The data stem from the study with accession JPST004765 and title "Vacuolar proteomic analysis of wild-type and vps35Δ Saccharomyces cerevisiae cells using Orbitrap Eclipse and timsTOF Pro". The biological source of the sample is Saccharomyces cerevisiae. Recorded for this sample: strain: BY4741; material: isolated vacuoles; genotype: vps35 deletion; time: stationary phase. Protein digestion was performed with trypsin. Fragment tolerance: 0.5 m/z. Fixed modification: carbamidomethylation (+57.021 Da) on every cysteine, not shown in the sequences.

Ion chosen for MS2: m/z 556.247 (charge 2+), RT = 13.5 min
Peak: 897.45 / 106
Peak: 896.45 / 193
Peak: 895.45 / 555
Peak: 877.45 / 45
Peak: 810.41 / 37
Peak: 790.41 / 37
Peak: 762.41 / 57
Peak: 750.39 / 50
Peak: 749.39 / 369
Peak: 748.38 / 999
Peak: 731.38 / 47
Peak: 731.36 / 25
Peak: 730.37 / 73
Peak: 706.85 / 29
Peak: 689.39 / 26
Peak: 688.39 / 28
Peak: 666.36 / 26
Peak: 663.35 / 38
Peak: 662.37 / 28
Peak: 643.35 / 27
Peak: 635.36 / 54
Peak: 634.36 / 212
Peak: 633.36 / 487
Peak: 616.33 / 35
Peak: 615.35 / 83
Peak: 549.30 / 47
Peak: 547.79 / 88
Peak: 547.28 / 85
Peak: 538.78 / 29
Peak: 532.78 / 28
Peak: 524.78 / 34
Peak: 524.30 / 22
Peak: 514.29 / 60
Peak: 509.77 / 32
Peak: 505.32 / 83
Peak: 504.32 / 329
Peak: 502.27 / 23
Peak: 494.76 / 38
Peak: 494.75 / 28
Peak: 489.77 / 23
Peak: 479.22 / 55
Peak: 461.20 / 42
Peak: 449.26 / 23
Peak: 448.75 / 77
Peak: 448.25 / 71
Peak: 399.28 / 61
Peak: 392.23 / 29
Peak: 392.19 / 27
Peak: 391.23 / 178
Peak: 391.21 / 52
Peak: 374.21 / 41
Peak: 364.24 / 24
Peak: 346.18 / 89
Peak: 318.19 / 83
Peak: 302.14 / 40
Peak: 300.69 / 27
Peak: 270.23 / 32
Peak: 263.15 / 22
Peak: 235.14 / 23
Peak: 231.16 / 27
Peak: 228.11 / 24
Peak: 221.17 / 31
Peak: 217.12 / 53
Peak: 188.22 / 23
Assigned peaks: y2 (235.14) | y3 (391.23) | y4 (504.32) | y5 (633.36) | y6 (748.38) | y7 (895.45) | b3 (364.24) | b4 (479.22) | y3-NH3 (374.21) | y5-H2O (615.35) | y6-H2O (730.37) | b3-H2O (346.18) | b4-H2O (461.20) | precursor-H2O 2+ (547.28) | y3 isotope (392.19) | y4 isotope (505.32) | y5 isotope (634.36) | y6 isotope (749.39) | y7 isotope (896.45)
Proposed peptides:
* DTFDELRES	0.99
Modifications: none; Monoisotopic mass: 1110.4829 Da; Cleavages seen: 6 of 8; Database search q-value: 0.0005; Protein's organism: Saccharomyces cerevisiae; Precursor neutral mass: 1110.479 Da; Stretches of unproven order: D1-T2, E8-S9